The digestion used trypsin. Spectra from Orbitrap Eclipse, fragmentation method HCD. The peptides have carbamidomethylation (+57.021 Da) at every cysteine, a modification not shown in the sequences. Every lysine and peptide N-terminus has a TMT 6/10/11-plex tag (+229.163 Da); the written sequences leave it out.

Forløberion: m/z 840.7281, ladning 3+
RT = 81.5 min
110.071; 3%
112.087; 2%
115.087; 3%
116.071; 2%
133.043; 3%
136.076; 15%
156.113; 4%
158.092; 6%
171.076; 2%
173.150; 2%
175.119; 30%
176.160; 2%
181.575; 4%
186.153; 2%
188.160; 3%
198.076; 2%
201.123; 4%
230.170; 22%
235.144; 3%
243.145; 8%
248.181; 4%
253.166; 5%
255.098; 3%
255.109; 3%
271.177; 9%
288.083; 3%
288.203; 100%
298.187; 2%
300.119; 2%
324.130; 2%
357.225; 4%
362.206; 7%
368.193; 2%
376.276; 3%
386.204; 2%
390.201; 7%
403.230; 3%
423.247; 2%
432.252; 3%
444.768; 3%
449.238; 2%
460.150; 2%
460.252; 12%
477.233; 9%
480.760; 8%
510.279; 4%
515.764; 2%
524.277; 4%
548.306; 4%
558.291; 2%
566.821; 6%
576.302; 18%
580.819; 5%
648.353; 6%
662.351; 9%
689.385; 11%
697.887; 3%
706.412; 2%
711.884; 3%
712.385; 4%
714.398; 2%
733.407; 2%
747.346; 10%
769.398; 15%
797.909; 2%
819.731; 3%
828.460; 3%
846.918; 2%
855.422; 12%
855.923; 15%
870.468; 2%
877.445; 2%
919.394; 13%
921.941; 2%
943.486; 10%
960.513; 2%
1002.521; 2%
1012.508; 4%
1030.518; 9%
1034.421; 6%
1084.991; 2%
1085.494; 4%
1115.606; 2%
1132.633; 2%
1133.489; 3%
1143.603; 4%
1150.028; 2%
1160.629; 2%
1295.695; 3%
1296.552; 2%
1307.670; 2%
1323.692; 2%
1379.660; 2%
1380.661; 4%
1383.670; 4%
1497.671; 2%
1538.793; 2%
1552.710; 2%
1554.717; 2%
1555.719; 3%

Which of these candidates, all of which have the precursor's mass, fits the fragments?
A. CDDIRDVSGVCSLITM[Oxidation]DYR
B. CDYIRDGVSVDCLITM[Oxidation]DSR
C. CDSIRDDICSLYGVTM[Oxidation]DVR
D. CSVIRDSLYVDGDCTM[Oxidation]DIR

D, namely CSVIRDSLYVDGDCTM[Oxidation]DIR. Matched b and y ions stand at 2 for A, 2 for B, 2 for C and 19 for D.

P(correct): 0.99
Identified fragments:
R-NH3 immonium 112.087
C(cam) immonium 133.043
Y immonium 136.076
y1-NH3 158.092
y1 175.119
int. SL 201.123
cleaved tag 230.170
y2-NH3 271.177
int. DGD 288.083
y2 288.203
a1 362.206
y3-NH3 386.204
b1 390.201
y3 403.230
b5++ 423.247
a2 449.238
b2 477.233
b6++ 480.760
b7-NH3++ 515.764
b7++ 524.277
a3 548.306
b3-H2O 558.291
b3 576.302
b8++ 580.819
b9++ 662.351
b4 689.385
b10++ 711.884
b10++ isotope 712.385
y6-CH4SO 747.346
b11++ 769.398
b12++ 797.909
b5-NH3 828.460
b13++ 855.422
b13++ isotope 855.923
y8-CH4SO 919.394
b6-NH3 943.486
b6 960.513
b7-NH3 1030.518
y9-CH4SO 1034.421
a8 1132.633
y10-CH4SO 1133.489
b8-NH3 1143.603
b8 1160.629
a9 1295.695
y11-CH4SO 1296.552
b9 1323.692